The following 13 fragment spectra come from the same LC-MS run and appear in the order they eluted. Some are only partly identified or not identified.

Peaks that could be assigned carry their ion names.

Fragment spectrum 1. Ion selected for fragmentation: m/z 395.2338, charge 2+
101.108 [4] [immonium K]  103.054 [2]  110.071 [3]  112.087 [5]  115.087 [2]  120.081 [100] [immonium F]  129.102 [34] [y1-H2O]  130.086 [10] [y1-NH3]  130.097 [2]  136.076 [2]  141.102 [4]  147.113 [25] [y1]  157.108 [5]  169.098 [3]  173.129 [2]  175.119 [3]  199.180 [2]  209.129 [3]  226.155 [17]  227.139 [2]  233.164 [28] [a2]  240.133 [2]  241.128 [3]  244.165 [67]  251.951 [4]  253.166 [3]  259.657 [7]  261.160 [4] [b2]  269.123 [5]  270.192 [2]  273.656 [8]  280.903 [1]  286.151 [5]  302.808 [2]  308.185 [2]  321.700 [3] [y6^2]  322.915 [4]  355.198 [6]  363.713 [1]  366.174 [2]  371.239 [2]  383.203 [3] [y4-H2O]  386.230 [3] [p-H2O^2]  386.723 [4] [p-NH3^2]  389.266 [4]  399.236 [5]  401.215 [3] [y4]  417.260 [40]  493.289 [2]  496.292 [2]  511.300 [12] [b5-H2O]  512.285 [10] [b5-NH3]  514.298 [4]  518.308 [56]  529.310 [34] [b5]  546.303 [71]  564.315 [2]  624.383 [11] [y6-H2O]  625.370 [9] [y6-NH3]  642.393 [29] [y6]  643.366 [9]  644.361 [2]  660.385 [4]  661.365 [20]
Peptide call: FIKS[Dehydrated]ANK
Match confidence: highly likely
Modifications: dehydration on S4
Monoisotopic mass: 788.4545 Da

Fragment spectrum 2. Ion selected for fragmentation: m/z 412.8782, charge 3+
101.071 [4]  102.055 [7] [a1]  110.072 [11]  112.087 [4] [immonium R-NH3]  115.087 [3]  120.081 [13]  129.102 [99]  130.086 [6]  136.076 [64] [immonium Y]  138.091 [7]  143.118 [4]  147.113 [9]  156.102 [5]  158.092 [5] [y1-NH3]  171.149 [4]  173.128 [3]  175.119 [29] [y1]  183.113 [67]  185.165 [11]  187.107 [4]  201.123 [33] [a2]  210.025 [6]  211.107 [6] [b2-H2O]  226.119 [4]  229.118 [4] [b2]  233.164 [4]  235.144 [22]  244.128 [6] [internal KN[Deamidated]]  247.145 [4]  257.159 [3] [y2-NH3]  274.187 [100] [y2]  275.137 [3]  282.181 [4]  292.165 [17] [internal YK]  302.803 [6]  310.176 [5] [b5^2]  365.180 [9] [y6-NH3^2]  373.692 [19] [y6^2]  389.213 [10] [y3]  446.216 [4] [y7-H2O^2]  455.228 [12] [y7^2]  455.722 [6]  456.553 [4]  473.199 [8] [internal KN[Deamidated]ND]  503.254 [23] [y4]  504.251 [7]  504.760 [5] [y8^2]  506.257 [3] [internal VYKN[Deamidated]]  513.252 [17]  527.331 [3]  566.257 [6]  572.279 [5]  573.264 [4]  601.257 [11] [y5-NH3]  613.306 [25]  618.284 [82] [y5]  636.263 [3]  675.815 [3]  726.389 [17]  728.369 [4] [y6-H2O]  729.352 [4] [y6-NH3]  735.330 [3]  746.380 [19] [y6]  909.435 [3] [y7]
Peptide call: EVVYKN[Deamidated]NDVR
Match confidence: highly likely
Modifications: deamidation on N6
Monoisotopic mass: 1235.6146 Da

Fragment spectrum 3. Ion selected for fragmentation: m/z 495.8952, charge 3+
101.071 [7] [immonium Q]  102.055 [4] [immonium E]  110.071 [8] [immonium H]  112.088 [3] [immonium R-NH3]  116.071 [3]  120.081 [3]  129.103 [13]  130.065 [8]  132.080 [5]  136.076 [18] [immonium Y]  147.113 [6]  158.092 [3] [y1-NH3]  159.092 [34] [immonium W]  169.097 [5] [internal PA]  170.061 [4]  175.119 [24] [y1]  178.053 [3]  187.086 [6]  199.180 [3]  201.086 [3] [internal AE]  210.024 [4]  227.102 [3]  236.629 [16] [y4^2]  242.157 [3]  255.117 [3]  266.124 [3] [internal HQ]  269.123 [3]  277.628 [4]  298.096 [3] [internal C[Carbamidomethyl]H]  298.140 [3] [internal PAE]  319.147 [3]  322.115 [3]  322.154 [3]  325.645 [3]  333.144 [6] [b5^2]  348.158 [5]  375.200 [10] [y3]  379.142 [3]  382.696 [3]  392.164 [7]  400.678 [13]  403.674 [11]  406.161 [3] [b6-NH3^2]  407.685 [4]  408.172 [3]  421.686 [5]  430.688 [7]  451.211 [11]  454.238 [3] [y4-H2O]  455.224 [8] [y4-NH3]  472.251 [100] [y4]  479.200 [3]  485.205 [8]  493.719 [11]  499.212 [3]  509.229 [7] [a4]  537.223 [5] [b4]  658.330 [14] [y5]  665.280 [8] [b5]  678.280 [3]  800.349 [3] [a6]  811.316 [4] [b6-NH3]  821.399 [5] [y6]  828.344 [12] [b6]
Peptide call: [Glu->pyro-Glu]-EKC[Carbamidomethyl]HQYWPAER
Match confidence: more likely than not

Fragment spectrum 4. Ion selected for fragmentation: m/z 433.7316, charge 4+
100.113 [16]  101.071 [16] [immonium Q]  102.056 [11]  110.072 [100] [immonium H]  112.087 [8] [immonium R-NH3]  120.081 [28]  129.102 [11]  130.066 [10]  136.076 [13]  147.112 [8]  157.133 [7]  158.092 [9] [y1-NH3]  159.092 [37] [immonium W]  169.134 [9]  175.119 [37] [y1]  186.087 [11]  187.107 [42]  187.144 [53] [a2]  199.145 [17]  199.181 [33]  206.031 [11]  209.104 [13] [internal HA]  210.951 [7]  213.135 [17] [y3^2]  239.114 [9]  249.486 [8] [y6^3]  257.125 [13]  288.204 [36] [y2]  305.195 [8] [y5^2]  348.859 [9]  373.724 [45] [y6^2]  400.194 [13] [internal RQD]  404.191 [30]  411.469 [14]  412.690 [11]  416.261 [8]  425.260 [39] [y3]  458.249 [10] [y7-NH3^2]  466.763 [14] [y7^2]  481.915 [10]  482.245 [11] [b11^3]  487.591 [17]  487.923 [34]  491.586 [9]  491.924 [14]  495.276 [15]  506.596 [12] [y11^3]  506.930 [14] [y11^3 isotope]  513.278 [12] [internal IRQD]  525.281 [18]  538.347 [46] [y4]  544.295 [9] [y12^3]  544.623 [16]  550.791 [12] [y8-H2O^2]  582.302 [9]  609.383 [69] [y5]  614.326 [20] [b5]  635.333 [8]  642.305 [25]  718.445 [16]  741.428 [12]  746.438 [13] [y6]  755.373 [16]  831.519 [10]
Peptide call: TIRQDE[Carbamidomethyl]WHALHLR
Match confidence: about even
Other contenders: [Carbamidomethyl]-TIRQDEWHALHLR - less likely
Localization is not certain.

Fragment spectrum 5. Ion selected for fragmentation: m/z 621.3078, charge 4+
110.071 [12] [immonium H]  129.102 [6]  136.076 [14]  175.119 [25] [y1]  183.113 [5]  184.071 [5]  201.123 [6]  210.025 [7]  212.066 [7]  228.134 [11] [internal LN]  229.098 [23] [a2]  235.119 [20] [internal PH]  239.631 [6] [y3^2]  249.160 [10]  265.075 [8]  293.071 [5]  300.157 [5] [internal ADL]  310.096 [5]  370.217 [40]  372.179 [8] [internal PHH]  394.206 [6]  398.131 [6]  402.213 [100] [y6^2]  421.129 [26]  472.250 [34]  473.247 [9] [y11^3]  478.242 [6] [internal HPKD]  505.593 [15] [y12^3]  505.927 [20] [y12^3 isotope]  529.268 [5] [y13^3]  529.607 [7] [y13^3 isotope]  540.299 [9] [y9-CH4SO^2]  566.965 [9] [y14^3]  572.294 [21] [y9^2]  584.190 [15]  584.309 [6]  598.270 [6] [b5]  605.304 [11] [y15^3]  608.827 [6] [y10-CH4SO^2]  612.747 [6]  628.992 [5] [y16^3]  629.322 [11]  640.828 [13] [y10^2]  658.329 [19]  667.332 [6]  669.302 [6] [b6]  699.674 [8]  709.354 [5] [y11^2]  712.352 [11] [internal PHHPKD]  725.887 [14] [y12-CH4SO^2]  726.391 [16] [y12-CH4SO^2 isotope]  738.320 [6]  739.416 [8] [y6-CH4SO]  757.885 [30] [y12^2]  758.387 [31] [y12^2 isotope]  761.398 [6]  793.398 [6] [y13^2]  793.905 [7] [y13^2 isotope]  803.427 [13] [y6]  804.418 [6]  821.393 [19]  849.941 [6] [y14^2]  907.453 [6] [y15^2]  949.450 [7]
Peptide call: C[Pyro-carbamidomethyl]LLNNADLAPHHPKDPVEM[Oxidation]RR
Match confidence: more likely than not

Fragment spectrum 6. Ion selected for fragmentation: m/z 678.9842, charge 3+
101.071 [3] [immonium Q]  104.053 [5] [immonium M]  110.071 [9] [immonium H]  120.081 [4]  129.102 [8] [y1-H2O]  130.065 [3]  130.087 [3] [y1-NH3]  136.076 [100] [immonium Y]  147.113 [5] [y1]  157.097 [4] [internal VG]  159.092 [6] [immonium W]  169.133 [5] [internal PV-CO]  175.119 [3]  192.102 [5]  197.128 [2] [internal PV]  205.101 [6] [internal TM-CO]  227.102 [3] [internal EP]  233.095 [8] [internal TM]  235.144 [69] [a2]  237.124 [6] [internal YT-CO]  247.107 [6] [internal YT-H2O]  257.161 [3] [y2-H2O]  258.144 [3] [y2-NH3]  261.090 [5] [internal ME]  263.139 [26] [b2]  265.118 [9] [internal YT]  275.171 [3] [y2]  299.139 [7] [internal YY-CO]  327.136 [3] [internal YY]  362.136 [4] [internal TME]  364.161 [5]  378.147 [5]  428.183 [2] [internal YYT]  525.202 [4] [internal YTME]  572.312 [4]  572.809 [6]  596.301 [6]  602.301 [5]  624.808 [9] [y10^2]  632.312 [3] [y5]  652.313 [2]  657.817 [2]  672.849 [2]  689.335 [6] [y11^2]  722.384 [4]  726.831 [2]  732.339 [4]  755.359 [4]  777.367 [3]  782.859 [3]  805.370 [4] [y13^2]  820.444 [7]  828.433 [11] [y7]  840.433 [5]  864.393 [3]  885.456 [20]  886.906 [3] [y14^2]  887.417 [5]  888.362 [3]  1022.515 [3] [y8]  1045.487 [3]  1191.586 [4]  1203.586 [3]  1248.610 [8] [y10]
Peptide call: VYYTMEPEH[Carbamidomethyl]PVGNWQK
Match confidence: less likely

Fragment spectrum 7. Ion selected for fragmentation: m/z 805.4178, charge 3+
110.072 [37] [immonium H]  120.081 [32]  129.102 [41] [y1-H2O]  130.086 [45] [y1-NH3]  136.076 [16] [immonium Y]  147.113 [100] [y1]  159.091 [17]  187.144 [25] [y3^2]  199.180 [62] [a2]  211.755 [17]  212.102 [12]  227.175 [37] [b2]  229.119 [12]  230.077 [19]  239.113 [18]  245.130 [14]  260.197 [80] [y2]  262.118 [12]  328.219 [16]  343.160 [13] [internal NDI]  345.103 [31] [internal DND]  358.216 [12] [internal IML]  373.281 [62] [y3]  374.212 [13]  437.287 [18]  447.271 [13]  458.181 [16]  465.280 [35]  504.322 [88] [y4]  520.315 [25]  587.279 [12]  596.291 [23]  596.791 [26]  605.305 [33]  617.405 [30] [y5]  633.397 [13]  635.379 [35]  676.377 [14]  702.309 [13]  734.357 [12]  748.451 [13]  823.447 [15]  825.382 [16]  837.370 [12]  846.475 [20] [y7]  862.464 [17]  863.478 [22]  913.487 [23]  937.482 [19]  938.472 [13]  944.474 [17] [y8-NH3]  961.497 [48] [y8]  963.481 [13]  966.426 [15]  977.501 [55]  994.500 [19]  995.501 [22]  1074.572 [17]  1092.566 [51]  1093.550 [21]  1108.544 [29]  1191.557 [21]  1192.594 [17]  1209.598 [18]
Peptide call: IIRHPDYN[Deamidated]KDTVDNDIMLIK
Match confidence: highly likely
Modifications: deamidation on N8
Monoisotopic mass: 2413.2311 Da

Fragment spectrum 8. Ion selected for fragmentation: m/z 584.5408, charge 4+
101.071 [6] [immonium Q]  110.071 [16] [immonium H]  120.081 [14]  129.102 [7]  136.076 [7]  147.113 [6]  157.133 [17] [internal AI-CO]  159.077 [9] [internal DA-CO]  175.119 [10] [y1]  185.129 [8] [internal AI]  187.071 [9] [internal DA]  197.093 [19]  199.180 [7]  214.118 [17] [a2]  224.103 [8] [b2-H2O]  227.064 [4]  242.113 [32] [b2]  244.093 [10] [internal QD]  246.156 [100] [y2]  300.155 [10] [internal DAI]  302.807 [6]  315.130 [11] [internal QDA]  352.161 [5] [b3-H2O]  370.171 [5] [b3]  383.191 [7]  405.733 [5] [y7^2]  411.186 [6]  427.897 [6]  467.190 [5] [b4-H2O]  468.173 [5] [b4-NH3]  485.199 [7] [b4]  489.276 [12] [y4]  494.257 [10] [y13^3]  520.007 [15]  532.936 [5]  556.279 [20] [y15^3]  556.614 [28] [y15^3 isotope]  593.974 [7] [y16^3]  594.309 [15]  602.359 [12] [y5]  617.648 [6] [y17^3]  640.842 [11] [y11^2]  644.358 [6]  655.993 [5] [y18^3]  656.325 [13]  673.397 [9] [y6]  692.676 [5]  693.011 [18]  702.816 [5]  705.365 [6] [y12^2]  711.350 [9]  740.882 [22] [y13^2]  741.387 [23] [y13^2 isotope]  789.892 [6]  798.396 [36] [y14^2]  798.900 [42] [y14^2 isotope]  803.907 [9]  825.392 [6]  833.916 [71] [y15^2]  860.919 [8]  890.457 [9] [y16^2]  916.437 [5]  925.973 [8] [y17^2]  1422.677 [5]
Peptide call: [Formyl]-NVQDAIADAEQRGEHALKDAR
Match confidence: about even

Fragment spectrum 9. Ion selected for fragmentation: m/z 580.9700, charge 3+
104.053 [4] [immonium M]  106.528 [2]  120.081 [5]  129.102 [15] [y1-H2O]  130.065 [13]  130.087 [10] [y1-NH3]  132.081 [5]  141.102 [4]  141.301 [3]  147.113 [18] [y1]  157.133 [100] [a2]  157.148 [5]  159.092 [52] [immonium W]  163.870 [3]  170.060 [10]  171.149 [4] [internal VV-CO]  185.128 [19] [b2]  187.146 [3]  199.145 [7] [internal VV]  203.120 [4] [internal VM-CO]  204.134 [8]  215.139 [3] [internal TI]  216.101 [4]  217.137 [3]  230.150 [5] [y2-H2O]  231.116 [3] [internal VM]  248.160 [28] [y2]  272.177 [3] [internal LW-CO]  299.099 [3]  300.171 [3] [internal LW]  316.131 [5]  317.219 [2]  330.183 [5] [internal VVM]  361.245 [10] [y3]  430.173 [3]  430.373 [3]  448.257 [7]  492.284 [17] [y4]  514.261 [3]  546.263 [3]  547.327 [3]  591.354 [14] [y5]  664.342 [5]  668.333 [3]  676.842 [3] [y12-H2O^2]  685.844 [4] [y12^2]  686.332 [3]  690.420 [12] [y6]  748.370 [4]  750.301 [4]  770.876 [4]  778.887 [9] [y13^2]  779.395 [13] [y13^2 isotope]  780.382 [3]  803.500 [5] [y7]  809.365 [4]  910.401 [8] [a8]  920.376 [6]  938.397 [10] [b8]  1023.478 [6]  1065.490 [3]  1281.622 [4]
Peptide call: ALWENNSTIVVMLTK with a sodium ion in place of a proton (+21.982 Da); the site is not settled
Match confidence: highly likely

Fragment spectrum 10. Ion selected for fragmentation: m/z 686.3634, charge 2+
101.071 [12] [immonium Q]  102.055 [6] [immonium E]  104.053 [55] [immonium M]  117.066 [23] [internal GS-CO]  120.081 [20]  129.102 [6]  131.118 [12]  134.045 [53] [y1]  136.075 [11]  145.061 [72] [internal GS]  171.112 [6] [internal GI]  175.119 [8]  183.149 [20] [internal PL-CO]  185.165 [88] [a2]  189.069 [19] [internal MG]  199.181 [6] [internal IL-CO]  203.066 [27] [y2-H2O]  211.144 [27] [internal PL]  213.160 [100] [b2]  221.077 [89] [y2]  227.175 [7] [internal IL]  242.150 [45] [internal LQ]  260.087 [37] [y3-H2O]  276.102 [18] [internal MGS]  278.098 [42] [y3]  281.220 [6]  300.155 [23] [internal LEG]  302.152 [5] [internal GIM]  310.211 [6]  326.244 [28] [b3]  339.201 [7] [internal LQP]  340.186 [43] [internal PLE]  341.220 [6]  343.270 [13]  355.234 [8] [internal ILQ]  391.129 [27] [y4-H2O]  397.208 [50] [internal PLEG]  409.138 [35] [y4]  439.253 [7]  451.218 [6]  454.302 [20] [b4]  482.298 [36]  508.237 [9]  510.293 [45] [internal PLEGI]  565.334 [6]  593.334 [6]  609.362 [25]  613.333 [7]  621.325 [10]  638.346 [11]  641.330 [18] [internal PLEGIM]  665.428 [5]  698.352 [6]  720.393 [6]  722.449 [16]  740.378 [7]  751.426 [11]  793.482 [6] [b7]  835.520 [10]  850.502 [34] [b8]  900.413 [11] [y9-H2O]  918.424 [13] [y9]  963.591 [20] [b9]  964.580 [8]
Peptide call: VILQPLEGIMGSD
Match confidence: almost certain
Modifications: none
Monoisotopic mass: 1370.7116 Da
Termini: one end was not made by the enzyme

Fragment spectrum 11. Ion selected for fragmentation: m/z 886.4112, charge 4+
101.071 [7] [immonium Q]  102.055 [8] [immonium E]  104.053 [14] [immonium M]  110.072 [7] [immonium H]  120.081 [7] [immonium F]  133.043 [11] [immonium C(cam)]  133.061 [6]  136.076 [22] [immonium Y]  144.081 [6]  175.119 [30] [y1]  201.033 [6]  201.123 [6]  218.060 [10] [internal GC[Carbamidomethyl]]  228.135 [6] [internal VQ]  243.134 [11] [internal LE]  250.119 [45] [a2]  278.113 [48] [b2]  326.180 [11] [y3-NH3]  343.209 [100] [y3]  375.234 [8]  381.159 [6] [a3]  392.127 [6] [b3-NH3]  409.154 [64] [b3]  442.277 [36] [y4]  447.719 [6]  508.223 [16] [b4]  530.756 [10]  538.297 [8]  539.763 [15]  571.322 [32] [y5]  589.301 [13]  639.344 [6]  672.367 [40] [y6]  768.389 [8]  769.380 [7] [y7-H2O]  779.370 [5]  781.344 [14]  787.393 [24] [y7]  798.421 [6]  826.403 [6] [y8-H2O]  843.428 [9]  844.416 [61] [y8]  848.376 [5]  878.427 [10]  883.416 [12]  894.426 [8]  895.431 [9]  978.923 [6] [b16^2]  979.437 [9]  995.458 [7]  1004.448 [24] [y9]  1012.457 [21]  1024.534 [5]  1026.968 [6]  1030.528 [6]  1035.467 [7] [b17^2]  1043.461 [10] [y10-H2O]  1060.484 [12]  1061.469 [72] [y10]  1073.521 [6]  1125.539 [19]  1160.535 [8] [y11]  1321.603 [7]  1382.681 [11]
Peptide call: NYMVQTEDQYSFIHEALLEAVGC[Carbamidomethyl]GN[Deamidated]TEVPAR
Match confidence: almost certain
Modifications: carbamidomethylation on C23 and deamidation on N25
Monoisotopic mass: 3541.6130 Da

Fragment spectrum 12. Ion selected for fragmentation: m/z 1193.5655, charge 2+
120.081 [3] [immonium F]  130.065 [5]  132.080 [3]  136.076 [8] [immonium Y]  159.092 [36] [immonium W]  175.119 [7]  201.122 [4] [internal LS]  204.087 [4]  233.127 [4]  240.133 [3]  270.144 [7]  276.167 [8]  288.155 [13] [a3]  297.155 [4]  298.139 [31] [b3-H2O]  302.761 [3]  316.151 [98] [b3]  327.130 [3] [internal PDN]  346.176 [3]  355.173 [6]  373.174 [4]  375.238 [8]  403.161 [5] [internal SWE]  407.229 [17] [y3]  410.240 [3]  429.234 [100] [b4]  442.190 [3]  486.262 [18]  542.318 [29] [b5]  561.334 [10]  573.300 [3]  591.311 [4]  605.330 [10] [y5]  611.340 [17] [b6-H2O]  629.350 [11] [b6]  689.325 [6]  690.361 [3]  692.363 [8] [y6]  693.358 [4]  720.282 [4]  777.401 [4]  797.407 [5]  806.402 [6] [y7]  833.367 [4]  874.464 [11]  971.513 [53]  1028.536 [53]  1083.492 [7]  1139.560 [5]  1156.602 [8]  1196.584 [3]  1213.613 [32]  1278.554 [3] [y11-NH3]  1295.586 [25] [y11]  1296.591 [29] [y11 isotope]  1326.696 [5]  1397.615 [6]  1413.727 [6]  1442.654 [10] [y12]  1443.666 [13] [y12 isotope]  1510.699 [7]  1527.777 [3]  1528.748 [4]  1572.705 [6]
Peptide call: [Formyl]-TSVLLSWEFPDNYNSPTPYK
Match confidence: highly likely
Modifications: formylation on the N-terminus
Monoisotopic mass: 2385.1165 Da

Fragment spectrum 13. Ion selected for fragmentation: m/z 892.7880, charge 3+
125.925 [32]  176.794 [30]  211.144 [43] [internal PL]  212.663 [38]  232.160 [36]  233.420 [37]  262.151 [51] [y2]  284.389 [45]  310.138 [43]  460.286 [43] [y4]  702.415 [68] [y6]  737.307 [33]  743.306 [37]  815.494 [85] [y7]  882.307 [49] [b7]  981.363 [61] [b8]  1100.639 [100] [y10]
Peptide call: DFDC[Carbamidomethyl]C[Carbamidomethyl]LAVPLLAEAGDILELVVSR via the M+1 peak
Match confidence: highly likely
Modifications: carbamidomethylation on C4 and carbamidomethylation on C5
Monoisotopic mass: 2674.3346 Da

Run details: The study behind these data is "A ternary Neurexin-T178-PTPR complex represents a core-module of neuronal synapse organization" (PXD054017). The study's record names Mus musculus and Rattus norvegicus. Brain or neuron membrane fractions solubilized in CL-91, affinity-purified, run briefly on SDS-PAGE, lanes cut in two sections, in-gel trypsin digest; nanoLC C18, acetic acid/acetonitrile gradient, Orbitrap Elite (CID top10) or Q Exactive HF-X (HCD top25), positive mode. Digest: trypsin.